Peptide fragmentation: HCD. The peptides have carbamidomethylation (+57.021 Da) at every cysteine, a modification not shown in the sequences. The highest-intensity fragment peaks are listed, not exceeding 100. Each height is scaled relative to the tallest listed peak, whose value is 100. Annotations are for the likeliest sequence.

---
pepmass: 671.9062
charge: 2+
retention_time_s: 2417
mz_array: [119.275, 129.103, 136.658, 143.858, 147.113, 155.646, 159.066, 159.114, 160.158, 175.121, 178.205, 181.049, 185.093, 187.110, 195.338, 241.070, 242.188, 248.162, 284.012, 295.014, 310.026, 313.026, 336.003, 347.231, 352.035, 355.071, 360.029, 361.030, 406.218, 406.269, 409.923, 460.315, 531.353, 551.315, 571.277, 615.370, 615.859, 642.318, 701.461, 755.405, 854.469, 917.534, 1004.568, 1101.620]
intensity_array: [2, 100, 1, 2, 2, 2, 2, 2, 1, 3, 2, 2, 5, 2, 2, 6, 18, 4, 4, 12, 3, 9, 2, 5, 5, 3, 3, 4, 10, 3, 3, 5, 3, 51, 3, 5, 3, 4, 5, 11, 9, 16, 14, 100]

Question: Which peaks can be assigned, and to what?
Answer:
129.103: y1-H2O
147.113: y1
185.093: internal-PS
242.188: b2
248.162: y2
347.231: y3
460.315: y4
531.353: y5
551.315: y11++
571.277: internal-PSSEGL
701.461: y7
917.534: y9
1004.568: y10
1101.620: y11

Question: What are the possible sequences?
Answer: {"LKPSSEGLAIVTK": "firm"}

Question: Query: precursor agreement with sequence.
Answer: The expected m/z is 671.9007, making the error +8.2 ppm.

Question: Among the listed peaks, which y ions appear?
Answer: y1, y2, y3, y4, y5, y7, y9, y10 and y11.

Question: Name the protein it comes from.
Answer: RNA-binding protein RO60 (RO60, P10155), residues 188 to 200.

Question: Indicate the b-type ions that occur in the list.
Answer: b2.